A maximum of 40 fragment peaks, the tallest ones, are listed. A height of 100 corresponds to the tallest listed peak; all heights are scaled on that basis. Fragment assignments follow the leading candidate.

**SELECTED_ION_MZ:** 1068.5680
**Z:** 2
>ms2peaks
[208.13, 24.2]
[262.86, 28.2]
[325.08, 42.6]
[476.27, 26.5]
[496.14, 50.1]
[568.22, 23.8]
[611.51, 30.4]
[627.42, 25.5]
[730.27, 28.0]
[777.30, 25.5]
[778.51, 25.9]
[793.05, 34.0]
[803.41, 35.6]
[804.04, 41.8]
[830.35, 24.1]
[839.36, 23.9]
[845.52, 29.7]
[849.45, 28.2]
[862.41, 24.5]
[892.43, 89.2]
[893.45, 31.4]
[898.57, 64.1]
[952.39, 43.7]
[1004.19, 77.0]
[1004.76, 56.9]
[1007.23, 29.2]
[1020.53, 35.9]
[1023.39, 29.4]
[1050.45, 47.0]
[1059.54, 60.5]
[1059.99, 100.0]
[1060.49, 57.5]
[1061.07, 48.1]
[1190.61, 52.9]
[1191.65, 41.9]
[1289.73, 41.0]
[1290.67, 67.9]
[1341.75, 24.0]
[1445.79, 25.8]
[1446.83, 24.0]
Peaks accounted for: 208.13 b2-18; 730.27 b7-18; 777.30 y7-18; 778.51 y7-17; 803.41 y15^2 or b15^2; 830.35 b8-17; 892.43 y8; 893.45 y8+i; 1004.76 y19^2; 1020.53 y9; 1059.54 precursor-18^2; 1190.61 y11; 1191.65 y11+i; 1289.73 y12; 1341.75 b13; 1445.79 y14; 1446.83 y14+i
Best candidate: QPASFC[Carbamidomethyl]GVVGIKPTYGLVSR [0.90]
PTMs: carbamidomethylation on C6 | Mass error: +0.8 ppm | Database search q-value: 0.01 | Observed mass: 2135.121 Da | Stretches of unproven order: P2-C6, G7-V8, G10-I11, T14-R20

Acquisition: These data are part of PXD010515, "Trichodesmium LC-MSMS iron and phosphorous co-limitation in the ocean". The sample was prepared from Trichodesmium erythraeum IMS101. Conditions of this sample: strain: IMS101. Digestion of the proteins employed trypsin. Instrument of acquisition: Orbitrap Fusion. Fragments were measured at unit resolution, so match them within 0.5 m/z.